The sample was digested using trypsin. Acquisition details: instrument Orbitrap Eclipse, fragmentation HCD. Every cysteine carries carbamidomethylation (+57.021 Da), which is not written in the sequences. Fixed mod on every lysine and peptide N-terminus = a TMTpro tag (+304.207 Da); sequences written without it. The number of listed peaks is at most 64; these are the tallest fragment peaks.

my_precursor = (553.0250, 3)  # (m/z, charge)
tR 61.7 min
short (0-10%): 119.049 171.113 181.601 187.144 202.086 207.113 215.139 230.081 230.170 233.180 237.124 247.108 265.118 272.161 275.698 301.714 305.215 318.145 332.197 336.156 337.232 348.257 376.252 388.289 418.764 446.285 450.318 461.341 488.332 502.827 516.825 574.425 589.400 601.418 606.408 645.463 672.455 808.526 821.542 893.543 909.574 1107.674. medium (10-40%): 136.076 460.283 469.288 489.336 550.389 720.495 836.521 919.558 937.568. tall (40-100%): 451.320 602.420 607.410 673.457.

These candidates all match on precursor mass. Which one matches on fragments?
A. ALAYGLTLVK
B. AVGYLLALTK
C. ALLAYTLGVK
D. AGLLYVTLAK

C = ALLAYTLGVK. Count the b and y ions that match: 7 for A, 2 for B, 13 for C and 2 for D.

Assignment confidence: very high, 99%
Identified fragments:
* 451.320 = y1
* 550.389 = y2
* 275.698 = y2++
* 607.410 = y3
* 720.495 = y4
* 821.542 = y5
* 376.252 = b1
* 489.336 = b2
* 602.420 = b3
* 673.457 = b4
* 836.521 = b5
* 937.568 = b6
* 1107.674 = b8
* 589.400 = y3-H2O
* 919.558 = b6-H2O
* 348.257 = a1
* 461.341 = a2
* 574.425 = a3
* 645.463 = a4
* 808.526 = a5
* 909.574 = a6
* 171.113 = internal-LG
* 187.144 = internal-TL-CO
* 215.139 = internal-TL
* 237.124 = internal-YT-CO
* 247.108 = internal-YT-H2O
* 265.118 = internal-YT
* 272.161 = internal-TLG
* 318.145 = internal-AYT-H2O
* 336.156 = internal-AYT
* 136.076 = Y immonium
* 305.215 = intact tag